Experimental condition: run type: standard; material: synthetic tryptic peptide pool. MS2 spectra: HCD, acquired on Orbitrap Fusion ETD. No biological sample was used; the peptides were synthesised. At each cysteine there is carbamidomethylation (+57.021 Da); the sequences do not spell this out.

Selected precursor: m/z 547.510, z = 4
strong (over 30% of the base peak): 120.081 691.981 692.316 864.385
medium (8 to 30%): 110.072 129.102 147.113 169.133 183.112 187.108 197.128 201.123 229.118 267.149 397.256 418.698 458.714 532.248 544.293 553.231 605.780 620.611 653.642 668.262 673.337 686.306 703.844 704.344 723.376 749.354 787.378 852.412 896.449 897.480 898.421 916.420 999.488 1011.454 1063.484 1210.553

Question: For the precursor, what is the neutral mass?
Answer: Subtract 1.00728 from the m/z and multiply the result by 4: 2186.011 Da.

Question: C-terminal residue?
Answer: Lysine (K).

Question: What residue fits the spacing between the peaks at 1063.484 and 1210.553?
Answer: They sit 147.069 apart, and that matches phenylalanine (F) (residue mass 147.068).

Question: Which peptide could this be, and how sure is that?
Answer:
1) IDVNDHSPVFFENEM(+15.99)HLK, 0.99

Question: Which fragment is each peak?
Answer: Imm-H at 110.072 | Imm-F at 120.081 | y1-H2O at 129.102 | y1 at 147.113 | int PV-CO at 169.133 | int PV at 197.128 | a2 at 201.123 | b2 at 229.118 | y3 at 397.256 | y7^2 at 458.714 | y8^2 at 532.248 | y4 at 544.293 | y9^2 at 605.780 | y15^3 at 620.611 | y16^3 at 653.642 | y5 at 673.337 | y17^3 at 691.981 | b12-NH3^2 at 692.316 | y11^2 at 703.844 | y11^2 iso1 at 704.344 | y6-CH4SO at 723.376 | y6 at 787.378 | y7-CH4SO at 852.412 | y14-H2O^2 at 864.385 | y7-H2O at 898.421 | y7 at 916.420 | y8-CH4SO at 999.488 | y8 at 1063.484 | y9 at 1210.553

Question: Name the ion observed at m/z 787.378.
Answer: The ion observed at m/z 787.378 is y6. It represents the last 6 residues (NEMHLK), charge 1+.

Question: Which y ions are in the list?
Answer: y1, y3, y4, y5, y6, y7, y8, y9, y11, y15, y16 and y17.